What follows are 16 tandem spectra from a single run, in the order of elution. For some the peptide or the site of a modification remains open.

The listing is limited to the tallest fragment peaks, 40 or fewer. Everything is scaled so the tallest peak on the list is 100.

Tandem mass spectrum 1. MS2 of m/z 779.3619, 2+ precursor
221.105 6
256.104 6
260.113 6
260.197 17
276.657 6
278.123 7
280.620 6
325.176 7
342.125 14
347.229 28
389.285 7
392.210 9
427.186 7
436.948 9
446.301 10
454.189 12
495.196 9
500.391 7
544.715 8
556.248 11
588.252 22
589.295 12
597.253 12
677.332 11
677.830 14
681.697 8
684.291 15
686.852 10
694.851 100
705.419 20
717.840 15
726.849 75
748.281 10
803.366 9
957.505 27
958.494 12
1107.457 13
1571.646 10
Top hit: unidentified

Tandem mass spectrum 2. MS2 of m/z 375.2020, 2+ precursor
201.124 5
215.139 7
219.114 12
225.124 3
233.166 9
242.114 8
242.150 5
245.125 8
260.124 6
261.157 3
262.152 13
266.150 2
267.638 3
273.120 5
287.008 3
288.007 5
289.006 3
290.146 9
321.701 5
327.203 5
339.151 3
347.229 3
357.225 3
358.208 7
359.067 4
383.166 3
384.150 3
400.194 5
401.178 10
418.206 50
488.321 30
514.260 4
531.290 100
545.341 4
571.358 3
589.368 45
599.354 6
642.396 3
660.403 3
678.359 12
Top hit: no reliable match

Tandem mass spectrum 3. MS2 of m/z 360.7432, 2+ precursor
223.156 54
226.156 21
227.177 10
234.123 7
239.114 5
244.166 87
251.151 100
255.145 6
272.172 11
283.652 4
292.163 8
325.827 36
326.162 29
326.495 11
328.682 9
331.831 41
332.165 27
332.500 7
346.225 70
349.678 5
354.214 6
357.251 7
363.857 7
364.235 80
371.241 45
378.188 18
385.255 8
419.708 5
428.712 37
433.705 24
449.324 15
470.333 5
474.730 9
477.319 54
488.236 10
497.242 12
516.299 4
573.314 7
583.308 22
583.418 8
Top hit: unidentified

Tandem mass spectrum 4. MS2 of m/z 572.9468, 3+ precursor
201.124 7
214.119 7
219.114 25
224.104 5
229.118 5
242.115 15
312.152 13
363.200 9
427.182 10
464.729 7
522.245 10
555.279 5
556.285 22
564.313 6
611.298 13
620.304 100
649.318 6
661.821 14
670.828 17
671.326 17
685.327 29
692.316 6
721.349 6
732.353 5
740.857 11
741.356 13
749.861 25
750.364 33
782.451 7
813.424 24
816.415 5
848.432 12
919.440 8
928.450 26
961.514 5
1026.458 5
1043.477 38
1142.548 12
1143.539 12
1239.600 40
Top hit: unidentified

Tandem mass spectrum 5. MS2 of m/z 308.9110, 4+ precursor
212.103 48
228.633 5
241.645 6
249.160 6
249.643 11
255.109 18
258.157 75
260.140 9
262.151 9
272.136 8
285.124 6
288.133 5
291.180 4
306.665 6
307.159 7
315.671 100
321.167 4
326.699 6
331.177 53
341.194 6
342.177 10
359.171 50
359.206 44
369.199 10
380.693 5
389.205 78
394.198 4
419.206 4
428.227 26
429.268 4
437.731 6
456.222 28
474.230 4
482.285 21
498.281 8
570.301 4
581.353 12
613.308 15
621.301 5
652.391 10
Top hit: not identified

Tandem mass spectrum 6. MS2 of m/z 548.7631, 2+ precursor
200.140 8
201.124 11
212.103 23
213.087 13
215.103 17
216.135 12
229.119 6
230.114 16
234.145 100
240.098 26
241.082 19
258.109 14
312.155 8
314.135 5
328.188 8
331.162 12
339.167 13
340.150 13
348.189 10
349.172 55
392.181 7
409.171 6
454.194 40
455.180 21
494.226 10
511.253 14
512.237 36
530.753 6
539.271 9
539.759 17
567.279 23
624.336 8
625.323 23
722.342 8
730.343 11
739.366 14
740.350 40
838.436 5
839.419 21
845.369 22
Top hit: NIEIDYSDK, 0.80; alternatively none of these, 0.20
What each peak is:
y3	349.172
y6	740.350
y4	512.237
b5-H2O	567.279
p-H2O++	539.759
b3-H2O	339.167
b3-NH3	340.150
y3-H2O	331.162
b6-H2O	730.343
y4-H2O	494.226
a2	200.140
y6-H2O	722.342
int. IDY	392.181
y5++	314.135

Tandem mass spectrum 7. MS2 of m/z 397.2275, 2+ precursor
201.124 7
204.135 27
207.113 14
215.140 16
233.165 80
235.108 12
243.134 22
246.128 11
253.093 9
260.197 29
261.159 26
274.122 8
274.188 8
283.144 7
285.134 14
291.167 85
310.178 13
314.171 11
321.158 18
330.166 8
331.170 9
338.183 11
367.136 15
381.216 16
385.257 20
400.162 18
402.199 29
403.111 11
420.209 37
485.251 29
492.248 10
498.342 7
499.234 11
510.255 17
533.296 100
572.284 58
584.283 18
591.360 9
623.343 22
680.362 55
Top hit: LFLESGK, 0.90
What each peak is:
y5	533.296
y3	291.167
a2	233.165
y6	680.362
y4	420.209
y4-H2O	402.199
y2	204.135
b2	261.159
int. LE	243.134
int. LE-CO	215.140
int. LES	330.166

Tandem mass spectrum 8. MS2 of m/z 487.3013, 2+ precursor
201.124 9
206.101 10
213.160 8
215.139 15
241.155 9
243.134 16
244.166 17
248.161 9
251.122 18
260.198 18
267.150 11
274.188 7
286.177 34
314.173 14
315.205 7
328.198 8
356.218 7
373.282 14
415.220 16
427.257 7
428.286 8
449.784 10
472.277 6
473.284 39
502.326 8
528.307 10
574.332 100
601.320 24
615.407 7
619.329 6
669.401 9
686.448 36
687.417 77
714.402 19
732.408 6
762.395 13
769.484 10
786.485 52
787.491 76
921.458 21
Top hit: SVVLTGALGR as its M+1 isotope, 0.75; alternatively none of these, 0.25
What each peak is:
y6	574.332
y7	687.417
y8 13C	787.491
y8	786.485
y5	473.284
b3	286.177
int. LT	215.139
y7-H2O	669.401
int. VL	213.160
y3-NH3	328.198

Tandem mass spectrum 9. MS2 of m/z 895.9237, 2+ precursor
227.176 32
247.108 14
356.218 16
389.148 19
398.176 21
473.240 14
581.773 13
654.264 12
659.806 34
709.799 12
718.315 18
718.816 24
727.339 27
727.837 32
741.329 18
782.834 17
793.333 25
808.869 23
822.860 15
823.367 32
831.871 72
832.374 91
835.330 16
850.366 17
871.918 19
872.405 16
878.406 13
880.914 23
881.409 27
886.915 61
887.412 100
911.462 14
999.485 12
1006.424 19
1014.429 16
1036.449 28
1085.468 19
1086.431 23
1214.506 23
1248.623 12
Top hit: unassigned

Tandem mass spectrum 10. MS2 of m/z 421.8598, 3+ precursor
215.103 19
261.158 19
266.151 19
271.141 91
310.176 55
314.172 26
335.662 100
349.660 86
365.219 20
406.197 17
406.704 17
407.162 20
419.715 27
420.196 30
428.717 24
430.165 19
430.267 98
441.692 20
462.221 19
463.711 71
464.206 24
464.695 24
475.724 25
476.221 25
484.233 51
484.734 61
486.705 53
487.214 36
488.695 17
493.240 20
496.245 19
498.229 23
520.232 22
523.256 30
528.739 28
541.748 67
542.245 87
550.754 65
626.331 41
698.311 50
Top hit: no peptide assigned

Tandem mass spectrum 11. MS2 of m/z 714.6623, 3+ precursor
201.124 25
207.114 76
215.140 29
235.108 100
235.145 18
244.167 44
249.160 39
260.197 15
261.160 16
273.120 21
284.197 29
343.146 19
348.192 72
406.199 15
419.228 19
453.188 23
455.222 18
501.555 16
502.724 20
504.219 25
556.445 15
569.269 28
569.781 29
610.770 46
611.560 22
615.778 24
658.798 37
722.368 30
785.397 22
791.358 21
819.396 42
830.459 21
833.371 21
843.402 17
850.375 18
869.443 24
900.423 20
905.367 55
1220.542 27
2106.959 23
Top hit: unidentified

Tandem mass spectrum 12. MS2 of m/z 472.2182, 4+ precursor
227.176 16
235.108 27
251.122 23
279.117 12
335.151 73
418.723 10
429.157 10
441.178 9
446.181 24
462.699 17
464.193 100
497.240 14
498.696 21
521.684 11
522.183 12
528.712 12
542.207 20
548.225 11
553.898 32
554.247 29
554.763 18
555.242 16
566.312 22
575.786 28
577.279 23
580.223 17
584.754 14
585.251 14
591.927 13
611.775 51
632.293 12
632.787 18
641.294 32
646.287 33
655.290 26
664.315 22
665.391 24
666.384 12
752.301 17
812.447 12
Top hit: GGDSLAVYGAAM[Oxidation]AELC[Carbamidomethyl]ER, 0.60; alternatively none of these, 0.40
What each peak is:
y3	464.193
y3-H2O	446.181
y4	577.279
y7++	462.699

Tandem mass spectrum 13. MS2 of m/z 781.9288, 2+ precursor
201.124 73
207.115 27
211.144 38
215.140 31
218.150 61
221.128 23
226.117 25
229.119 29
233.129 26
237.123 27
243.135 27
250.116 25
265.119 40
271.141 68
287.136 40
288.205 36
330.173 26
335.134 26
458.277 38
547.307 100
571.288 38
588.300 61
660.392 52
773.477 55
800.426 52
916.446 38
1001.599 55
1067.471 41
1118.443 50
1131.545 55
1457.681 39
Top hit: VGNYQEVLLSLEAK, 0.90
What each peak is:
y5	547.307
y2-NH3	201.124
b3	271.141
y2	218.150
y7	773.477
y6	660.392
int. GNY	335.134

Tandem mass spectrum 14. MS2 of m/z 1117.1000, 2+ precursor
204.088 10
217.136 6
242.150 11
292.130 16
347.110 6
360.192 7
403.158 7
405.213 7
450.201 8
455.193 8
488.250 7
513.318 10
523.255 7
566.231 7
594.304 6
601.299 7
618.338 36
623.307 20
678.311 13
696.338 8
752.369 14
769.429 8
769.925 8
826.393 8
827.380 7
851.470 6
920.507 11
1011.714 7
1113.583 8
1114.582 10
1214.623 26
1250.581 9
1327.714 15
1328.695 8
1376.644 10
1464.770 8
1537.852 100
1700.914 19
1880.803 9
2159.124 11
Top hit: no peptide assigned

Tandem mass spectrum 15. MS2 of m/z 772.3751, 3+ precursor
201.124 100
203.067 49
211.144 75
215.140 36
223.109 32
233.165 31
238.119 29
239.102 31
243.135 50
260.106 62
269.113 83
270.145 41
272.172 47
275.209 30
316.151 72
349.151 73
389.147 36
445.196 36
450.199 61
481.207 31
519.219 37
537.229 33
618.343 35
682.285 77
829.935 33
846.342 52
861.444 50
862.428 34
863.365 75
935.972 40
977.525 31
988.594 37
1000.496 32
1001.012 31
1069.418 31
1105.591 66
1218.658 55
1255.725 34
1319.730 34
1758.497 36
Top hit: SDLEMQYETLQEELM[Oxidation]ALKK, 0.90
What each peak is:
b3	316.151
y9	1105.591
y14-H2O++	861.444
b2	203.067
y15++	935.972
b4	445.196
y11	1319.730
y11-CH4SO	1255.725
y16++	1000.496
y8	977.525
y2	275.209

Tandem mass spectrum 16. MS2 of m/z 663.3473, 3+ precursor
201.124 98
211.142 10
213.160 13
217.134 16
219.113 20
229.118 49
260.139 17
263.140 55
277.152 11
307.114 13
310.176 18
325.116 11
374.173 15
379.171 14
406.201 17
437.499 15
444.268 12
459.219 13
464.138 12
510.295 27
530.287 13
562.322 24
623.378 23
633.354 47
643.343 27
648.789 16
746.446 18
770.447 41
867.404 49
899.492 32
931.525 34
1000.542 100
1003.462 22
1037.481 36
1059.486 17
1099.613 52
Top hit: none found

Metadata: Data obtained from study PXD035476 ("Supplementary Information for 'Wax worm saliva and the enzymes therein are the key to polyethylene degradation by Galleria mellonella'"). Taxon: Galleria mellonella. Recorded for this sample: material: saliva; time: larva; medium: beeswax. Proteins were cut into peptides with trypsin. Run on Q Exactive HF.